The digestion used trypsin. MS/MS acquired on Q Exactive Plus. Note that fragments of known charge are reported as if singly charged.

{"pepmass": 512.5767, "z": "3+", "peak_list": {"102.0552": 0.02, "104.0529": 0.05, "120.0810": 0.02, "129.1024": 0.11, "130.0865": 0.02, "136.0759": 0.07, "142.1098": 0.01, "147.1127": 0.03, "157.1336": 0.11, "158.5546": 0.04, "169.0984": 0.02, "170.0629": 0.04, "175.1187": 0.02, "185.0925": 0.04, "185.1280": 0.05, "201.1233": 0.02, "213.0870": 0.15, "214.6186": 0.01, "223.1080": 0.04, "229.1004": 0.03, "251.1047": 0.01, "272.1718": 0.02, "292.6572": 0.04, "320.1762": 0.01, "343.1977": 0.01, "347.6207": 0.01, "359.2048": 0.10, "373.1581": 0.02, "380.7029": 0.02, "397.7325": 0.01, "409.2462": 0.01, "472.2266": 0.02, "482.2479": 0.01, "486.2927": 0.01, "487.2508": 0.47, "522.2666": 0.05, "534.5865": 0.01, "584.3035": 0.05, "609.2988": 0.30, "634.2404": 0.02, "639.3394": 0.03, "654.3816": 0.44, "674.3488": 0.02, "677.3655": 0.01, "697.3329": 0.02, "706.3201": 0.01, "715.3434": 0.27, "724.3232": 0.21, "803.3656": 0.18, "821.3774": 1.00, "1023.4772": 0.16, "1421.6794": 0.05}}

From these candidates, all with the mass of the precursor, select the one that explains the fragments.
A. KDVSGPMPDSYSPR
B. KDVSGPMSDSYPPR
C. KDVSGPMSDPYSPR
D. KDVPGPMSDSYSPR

A
Matched b and y fragment ions: 12 for A, 8 for B, 10 for C and 7 for D.

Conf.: 99%
Peak identities:
mz,ion
821.3774,y(7)
487.2508,b(5)
609.2988,y(5)
715.3434,b(7)
724.3232,y(6)
803.3656,y(7)-H2O
213.0870,internal PD
359.2048,y(3)
136.0759,immonium Y
104.0529,immonium M
522.2666,y(4)
584.3035,b(6)
223.1080,internal SY-CO
292.6572,b(6)(2+)
185.0925,internal SP
229.1004,internal PM
175.1187,y(1)
697.3329,b(7)-H2O
272.1718,y(2)
706.3201,y(6)-H2O
251.1047,internal SY
343.1977,b(3)